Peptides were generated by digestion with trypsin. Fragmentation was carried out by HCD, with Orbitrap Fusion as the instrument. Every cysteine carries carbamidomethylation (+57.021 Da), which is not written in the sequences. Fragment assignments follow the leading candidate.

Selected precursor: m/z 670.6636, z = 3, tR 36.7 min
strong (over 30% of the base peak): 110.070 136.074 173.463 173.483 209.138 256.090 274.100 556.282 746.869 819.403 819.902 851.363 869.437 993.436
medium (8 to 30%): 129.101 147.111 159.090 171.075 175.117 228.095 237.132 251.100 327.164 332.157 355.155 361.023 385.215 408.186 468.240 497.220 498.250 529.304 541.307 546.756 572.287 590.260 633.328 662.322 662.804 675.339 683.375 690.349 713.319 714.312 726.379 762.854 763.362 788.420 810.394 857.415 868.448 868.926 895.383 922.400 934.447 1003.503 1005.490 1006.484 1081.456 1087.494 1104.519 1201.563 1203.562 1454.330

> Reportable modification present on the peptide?
No modification to report.

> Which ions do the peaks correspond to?
y1 +K (147.111); y3 +HT (385.215); y5 +GV (541.307); y7 +GQ (726.379); y8 +M (857.415); y10 +TE (1087.494); y12 +GG (1201.563); y14²⁺ +SH (713.319); y15²⁺ +V (762.854); y16²⁺ +L (819.403); y17²⁺ +V (868.926); b3 +DGT (274.100); y1-H2O (129.101); y16-H2O²⁺ (810.394); b3-H2O (256.090); b4-H2O (355.155); b5-H2O (468.240); b11-H2O (1006.484); Imm-H (110.070); y15²⁺ iso1 (763.362); y16²⁺ iso1 (819.902)

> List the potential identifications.
DGTVLVSHGGTEMGQGVHTK
Chance of being right: 99%
Alternatives: none